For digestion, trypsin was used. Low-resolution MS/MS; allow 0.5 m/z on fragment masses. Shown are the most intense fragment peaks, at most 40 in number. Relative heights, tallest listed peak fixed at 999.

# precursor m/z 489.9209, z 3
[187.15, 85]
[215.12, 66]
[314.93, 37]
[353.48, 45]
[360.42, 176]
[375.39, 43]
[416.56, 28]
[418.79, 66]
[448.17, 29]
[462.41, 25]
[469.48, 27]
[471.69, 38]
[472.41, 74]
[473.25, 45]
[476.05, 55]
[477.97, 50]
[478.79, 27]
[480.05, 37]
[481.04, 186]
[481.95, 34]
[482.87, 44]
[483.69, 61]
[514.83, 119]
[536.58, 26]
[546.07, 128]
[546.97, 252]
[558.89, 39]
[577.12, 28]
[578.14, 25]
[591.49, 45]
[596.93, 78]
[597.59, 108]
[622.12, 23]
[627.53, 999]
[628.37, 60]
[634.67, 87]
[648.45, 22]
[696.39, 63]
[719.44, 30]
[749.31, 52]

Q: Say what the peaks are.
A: 719.44 -> y6 | 360.42 -> y6^2+ | 481.04 -> y8^2+ | 546.07 -> y9^2+ | 627.53 -> y10^2+ | 215.12 -> b2 | 749.31 -> b6 | 597.59 -> b10^2+ | 187.15 -> a2

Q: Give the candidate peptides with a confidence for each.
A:
#1 DVYEEIPPHLQK (0.99)

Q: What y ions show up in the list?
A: y6, y8, y9 and y10.

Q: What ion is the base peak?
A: You are looking at y10^2+ at m/z 627.53, which corresponds to the last 10 residues (YEEIPPHLQK), charge 2+.

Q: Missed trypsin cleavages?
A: None.

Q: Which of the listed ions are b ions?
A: b2, b6 and b10.